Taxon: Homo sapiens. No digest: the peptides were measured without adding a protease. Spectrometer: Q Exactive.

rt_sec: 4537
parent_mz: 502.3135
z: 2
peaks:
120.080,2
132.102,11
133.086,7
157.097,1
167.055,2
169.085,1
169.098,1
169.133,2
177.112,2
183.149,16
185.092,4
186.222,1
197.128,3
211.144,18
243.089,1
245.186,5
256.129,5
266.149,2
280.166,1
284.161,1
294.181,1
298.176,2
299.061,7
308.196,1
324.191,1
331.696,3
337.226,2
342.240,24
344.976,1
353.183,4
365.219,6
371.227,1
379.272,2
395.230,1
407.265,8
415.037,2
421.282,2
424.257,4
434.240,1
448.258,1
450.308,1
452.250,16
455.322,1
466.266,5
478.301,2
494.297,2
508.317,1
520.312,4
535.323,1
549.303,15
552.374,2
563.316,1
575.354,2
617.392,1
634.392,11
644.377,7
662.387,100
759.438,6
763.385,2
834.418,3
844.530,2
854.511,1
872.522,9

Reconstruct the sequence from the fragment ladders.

The precursor, m/z 502.3135 with charge state 2+, has neutral mass 1002.612 Da.

y ions, from the C-terminus, starting at water plus a proton (19.018):
y1 132.102: +113.084 = L/I
y2 245.186: +113.084 = L/I
y3 342.240: +97.054 = P
y4 455.322: +113.082 = L/I
y5 552.374: +97.052 = P
End of the y ladder to MH+: 451.25 = a gap (residues unknown)

b series, read from the N-terminus, starting from a proton (1.007):
b2 185.092: +184.085 = perhaps P + S (order unknown)
b3 256.129: +71.037 = A
b4 353.183: +97.054 = P
b5 452.250: +99.067 = V
b6 549.303: +97.053 = P
b7 662.387: +113.084 = L/I
b8 759.438: +97.051 = P
b9 872.522: +113.084 = L/I
Mass difference, last b ion to MH+ minus H2O: 113.09 = L/I

What the steps support is <gap 184.085>APVPLPLL; they leave the rest open. L is written for L/I.

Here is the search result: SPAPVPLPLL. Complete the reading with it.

184.085 Da is SP, whose residues add up to 184.085.
Total: 1002.611 Da calculated, 1002.612 Da from the precursor.

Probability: 99%
Annotated peaks: 132.10 is y1; 157.10 is a2; 169.10 is internal PA; 169.13 is internal PV-CO; 183.15 is internal PL-CO; 185.09 is b2; 197.13 is internal PV; 211.14 is internal PL; 245.19 is y2; 256.13 is b3; 266.15 is internal PAP; 294.18 is internal PVP; 308.20 is internal PLP; 342.24 is y3; 353.18 is b4; 365.22 is internal PAPV; 407.27 is internal PVPL; 421.28 is internal PLPL; 424.26 is a5; 434.24 is b5-H2O; 452.25 is b5; 455.32 is y4; 549.30 is b6; 552.37 is y5; 575.35 is internal PAPVPL; 634.39 is a7; 644.38 is b7-H2O; 662.39 is b7; 759.44 is b8; 844.53 is a9; 854.51 is b9-H2O; 872.52 is b9